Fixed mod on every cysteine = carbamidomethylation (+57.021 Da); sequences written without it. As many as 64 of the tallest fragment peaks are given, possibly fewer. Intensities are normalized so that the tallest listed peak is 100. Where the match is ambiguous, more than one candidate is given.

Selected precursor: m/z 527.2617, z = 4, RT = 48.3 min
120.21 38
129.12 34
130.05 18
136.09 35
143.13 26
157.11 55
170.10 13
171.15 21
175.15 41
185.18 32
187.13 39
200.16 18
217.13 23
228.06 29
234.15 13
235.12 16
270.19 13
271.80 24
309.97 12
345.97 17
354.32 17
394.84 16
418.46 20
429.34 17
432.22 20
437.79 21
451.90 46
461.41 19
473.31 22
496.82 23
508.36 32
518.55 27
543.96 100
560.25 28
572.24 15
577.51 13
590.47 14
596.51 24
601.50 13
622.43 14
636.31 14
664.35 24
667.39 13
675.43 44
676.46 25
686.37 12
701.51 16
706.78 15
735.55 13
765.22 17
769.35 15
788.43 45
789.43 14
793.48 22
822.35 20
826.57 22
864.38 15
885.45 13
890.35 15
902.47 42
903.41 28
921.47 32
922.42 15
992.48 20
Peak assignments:
- 175.15: y(1) +R
- 560.25: y(4) +EQK
- 675.43: y(5) +D
- 788.43: y(6) +L
- 394.84: y(6) 2+
- 902.47: y(7) +N
- 451.90: y(7) 2+
- 508.36: y(8) 2+ +L
- 543.96: y(9) 2+ +A
- 686.37: y(12) 2+ +EGV
- 157.11: b(2) +VG
- 572.24: b(5) +YHD
- 864.38: b(7) +YE
- 921.47: b(8) +G
- 461.41: b(8) 2+
- 129.12: a(2)
- 136.09: imm. Y
- 676.46: y(5) isotope
- 789.43: y(6) isotope
- 922.42: b(8) isotope
Candidate: VGYHDYEGVALNLDEQKR (near certain)
Mods: none
Molecular formula: C92H140N26O31
Monoisotopic mass: 2105.0178 Da
Error: -0.0 ppm
Share of listed intensity explained: 44%
Backbone bonds with an ion: 12 of 17
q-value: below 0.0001
Taxon: Mycolicibacterium smegmatis
Measured neutral mass: 2105.018 Da
Order not fixed by the main ion series: V1-G2, Y3-D5, E15-K17

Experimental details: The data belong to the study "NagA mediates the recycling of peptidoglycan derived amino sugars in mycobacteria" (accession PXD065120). In terms of species, the sample is from Mycolicibacterium smegmatis. Sample conditions: material: whole cells; medium: Middlebrook 7H9; time: mid-exponential phase (OD600 0.8); genotype: wild type. Protease used: trypsin. Source instrument: Orbitrap Fusion. The fragment scans are low resolution (about ±0.5 m/z).